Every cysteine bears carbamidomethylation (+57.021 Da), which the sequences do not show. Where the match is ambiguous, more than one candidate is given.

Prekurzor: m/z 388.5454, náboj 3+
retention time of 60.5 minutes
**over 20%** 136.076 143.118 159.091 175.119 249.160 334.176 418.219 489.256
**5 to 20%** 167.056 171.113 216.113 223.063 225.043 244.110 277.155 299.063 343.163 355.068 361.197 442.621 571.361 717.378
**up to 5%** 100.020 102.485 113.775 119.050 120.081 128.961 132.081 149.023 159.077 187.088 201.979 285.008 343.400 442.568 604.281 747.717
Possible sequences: {"AVYLLDAGWR": "almost certain"}
Molecular formula: C55H82N14O14 | Backbone bonds with an ion: 7 of 9 | Protein match: Multiple sugar transport system substrate-binding protein (HMPREF9195_01391, A0AA87NRL8)
Fragment annotation: immonium Y 136.076, a(2) 143.118, immonium W 159.091, b(2) 171.113, y(1) 175.119, internal GW-28 216.113, internal GW 244.110, internal YL-28 249.160, internal YL 277.155, b(3) 334.176, y(2) 361.197, y(3) 418.219, y(4) 489.256, y(5) 604.281

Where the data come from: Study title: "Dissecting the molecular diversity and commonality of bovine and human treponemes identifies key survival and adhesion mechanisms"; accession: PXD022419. Sample conditions: material: cell pellet. Protein cleavage by trypsin. The instrument was Q Exactive.